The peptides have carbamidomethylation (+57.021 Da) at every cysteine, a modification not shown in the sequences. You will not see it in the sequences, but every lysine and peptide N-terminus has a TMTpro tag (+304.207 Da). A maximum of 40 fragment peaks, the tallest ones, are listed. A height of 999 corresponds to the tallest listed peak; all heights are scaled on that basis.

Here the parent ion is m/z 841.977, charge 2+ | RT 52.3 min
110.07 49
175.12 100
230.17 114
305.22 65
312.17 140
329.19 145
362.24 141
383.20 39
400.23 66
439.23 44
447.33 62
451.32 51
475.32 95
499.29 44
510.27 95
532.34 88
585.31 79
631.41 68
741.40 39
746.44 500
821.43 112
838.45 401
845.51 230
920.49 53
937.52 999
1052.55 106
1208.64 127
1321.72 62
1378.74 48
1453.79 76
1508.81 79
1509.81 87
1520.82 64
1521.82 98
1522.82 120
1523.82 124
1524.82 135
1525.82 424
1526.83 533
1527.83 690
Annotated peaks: [(175.12, "y1 +R"), (329.19, "y3 +PG"), (400.23, "y4 +A"), (585.31, "y6 +GQ"), (741.40, "y8 +GV"), (838.45, "y9 +P"), (937.52, "y10 +V"), (1052.55, "y11 +D"), (1208.64, "y13 +GV"), (1321.72, "y14 +L"), (362.24, "b1 +G"), (475.32, "b2 +L"), (532.34, "b3 +G"), (631.41, "b4 +V"), (746.44, "b5 +D"), (845.51, "b6 +V"), (312.17, "y3-NH3"), (383.20, "y4-NH3"), (821.43, "y9-NH3"), (920.49, "y10-NH3"), (447.33, "a2"), (439.23, "PGVGQ internal"), (510.27, "PGVGQA internal"), (305.22, "whole tag")]
Best match: GLGVDVPGVGQAPGR
Confidence: confident
Modifications: only the fixed ones | Molecular formula: C67[13C]7H124N20[15N]2O22 | Calculated monoisotopic mass: 1681.9436 Da | Share of listed intensity explained: 58% | Bond coverage: 11 of 14 | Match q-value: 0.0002 | Measured neutral mass: 1681.939 Da | Order not shown by the fragments: G8-V9, G10-Q11, P13-G14

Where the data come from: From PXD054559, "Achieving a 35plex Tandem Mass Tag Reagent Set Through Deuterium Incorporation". The sample is from Homo sapiens. Conditions of this sample: material: cells. The proteins had been digested by trypsin. The fragments were produced by HCD.